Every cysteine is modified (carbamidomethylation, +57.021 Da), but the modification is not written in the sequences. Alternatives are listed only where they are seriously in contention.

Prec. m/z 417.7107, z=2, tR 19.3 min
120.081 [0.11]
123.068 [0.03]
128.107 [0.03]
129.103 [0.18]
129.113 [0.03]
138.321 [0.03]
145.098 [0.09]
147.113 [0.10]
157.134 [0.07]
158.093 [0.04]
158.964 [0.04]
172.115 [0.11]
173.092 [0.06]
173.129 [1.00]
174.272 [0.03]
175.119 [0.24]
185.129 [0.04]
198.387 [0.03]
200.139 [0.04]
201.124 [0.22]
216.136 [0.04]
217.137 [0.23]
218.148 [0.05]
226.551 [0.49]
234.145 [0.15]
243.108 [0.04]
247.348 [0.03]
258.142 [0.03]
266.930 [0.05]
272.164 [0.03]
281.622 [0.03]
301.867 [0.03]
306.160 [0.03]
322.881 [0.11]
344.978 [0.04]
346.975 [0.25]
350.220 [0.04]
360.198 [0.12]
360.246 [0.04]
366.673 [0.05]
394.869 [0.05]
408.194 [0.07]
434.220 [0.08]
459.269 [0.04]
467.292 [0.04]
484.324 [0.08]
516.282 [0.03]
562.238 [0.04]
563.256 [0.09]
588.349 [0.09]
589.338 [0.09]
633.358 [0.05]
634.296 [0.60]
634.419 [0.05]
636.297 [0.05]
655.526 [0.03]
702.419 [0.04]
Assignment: SLAEQMR (prob. 95%)
Modifications: none
Precursor error: +0.4 ppm
Matched intensity: 40%
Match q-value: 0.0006
Precursor neutral mass: 833.407 Da
Peak assignments:
120.081 [0.11] unassigned
123.068 [0.03] unassigned
128.107 [0.03] unassigned
129.103 [0.18] unassigned
129.113 [0.03] imm. R
138.321 [0.03] unassigned
145.098 [0.09] unassigned
147.113 [0.10] unassigned
157.134 [0.07] unassigned
158.093 [0.04] y1-NH3+
158.964 [0.04] unassigned
172.115 [0.11] unassigned
173.092 [0.06] unassigned
173.129 [1.00] a2+
174.272 [0.03] unassigned
175.119 [0.24] y1+
185.129 [0.04] unassigned
198.387 [0.03] unassigned
200.139 [0.04] unassigned
201.124 [0.22] b2+
216.136 [0.04] unassigned
217.137 [0.23] unassigned
218.148 [0.05] unassigned
226.551 [0.49] unassigned
234.145 [0.15] unassigned
243.108 [0.04] unassigned
247.348 [0.03] unassigned
258.142 [0.03] unassigned
266.930 [0.05] unassigned
272.164 [0.03] b3+
281.622 [0.03] unassigned
301.867 [0.03] unassigned
306.160 [0.03] y2+
322.881 [0.11] unassigned
344.978 [0.04] unassigned
346.975 [0.25] unassigned
350.220 [0.04] unassigned
360.198 [0.12] unassigned
360.246 [0.04] unassigned
366.673 [0.05] unassigned
394.869 [0.05] unassigned
408.194 [0.07] unassigned
434.220 [0.08] y3+
459.269 [0.04] unassigned
467.292 [0.04] unassigned
484.324 [0.08] unassigned
516.282 [0.03] unassigned
562.238 [0.04] unassigned
563.256 [0.09] y4+
588.349 [0.09] unassigned
589.338 [0.09] unassigned
633.358 [0.05] unassigned
634.296 [0.60] y5+
634.419 [0.05] unassigned
636.297 [0.05] unassigned
655.526 [0.03] unassigned
702.419 [0.04] unassigned

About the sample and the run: Source organism: Fomitopsis pinicola. The digest was prepared with trypsin. MS used: Orbitrap Exploris 480.